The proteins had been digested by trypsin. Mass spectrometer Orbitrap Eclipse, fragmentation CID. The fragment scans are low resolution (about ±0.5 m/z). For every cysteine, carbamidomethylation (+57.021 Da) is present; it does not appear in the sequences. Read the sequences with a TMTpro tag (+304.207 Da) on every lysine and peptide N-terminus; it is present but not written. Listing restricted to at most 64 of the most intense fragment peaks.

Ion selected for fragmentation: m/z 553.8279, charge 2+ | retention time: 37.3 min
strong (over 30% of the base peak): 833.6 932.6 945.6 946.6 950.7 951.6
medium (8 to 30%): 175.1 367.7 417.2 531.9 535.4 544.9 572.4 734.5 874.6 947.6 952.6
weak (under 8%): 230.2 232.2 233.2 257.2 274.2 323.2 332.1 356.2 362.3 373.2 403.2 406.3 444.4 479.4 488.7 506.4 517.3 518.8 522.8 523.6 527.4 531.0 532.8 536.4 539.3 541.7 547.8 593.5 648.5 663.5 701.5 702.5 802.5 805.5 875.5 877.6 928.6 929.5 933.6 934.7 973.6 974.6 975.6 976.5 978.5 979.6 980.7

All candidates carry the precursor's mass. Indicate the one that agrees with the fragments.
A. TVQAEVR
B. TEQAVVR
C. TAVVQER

Final answer: B, TEQAVVR. Match counts for b and y ions: 7 for A, 12 for B and 5 for C.

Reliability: very high
Peak assignments:
y(1) 175.1
y(2)-NH3 257.2
b(1) 406.3
y(4) 444.4
b(2)-H2O 517.3
b(2) 535.4
b(2) M+1 536.4
parent-H2O 2+ 544.9
y(5) 572.4
b(3) 663.5
y(6) 701.5
y(6) M+1 702.5
b(4) 734.5
b(5) 833.6
b(6) 932.6
b(6) M+1 933.6